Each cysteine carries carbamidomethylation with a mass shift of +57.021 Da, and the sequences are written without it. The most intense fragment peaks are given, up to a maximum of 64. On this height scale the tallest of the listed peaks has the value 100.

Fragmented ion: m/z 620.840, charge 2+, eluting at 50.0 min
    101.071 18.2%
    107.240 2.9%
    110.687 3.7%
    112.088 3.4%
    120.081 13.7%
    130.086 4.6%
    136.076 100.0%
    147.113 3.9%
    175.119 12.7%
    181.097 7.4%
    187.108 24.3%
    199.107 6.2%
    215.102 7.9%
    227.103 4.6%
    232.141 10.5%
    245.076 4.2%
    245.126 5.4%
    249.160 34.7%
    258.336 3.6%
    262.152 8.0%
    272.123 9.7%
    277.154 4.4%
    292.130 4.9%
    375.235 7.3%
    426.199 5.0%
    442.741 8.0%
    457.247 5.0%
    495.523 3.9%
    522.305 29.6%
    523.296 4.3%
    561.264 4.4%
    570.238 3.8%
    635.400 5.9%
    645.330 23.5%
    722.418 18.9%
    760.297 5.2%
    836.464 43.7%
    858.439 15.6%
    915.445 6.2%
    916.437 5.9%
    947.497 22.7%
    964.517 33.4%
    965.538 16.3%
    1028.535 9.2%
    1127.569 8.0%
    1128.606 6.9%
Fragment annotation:
  101.071 imm(Q)
  112.088 imm(R-NH3)
  120.081 imm(F)
  136.076 imm(Y)
  175.119 y1
  245.126 y2-NH3
  249.160 a2
  262.152 y2
  277.154 b2
  292.130 int YQ
  375.235 y3
  522.305 y4
  635.400 y5
  722.418 y6
  836.464 y7
  947.497 y8-NH3
  964.517 y8
  1127.569 y9
Interpretation: IYQNSIFLSR (prob. 99%)
Formula: C57H89N15O16; Explained intensity: 63%; Bond coverage: 9 of 9; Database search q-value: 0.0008; Precursor neutral mass: 1239.665 Da

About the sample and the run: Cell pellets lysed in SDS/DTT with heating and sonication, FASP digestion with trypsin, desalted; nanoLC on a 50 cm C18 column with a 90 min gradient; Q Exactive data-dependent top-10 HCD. The sample: material: cell pellet. Proteins were digested with trypsin. Spectrometer: Q Exactive.